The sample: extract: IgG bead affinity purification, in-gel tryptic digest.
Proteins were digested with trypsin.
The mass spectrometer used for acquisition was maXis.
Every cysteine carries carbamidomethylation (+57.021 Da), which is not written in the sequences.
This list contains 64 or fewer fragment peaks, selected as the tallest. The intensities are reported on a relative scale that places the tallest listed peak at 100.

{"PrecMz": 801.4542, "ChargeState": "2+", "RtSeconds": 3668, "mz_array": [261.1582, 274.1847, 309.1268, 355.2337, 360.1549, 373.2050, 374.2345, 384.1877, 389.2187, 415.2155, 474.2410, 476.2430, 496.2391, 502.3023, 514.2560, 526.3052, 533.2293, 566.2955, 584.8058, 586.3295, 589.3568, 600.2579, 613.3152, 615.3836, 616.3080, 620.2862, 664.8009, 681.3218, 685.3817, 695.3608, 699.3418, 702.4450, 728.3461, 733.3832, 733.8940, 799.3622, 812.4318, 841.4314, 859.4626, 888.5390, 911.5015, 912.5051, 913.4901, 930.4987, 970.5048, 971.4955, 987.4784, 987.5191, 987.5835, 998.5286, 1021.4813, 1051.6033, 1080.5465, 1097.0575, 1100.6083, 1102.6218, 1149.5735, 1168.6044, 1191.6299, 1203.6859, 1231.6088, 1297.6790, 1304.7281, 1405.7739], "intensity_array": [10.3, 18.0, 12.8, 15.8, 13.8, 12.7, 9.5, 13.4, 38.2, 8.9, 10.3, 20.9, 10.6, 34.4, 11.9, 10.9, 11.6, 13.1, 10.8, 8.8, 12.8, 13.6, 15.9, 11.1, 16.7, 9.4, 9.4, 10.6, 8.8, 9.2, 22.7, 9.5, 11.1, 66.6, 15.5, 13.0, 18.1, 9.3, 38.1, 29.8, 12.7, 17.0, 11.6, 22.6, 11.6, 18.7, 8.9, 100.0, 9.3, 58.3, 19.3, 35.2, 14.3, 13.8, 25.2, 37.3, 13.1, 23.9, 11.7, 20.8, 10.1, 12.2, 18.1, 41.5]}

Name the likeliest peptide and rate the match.
FLQLLGAGNLVSDVR [0.98]

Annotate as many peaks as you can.
y10 (987.5191), b3 (389.2187), y8 (859.4626), b4 (502.3023), y11 (1100.6083), y9 (930.4987), y4 (476.2430), y2 (274.1847), int(LQL) (355.2337), y10-NH3 (970.5048), b5 (615.3836), b2 (261.1582), int(LVSD) (415.2155)

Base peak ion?
The ion y10 gives the peak at m/z 987.5191; it corresponds to the last 10 residues (GAGNLVSDVR), charge 1+.

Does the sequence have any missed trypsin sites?
No missed sites.

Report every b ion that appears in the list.
b2, b3, b4 and b5.

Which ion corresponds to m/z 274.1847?
That's y2 at m/z 274.1847, in other words the last 2 residues (VR), charge 1+.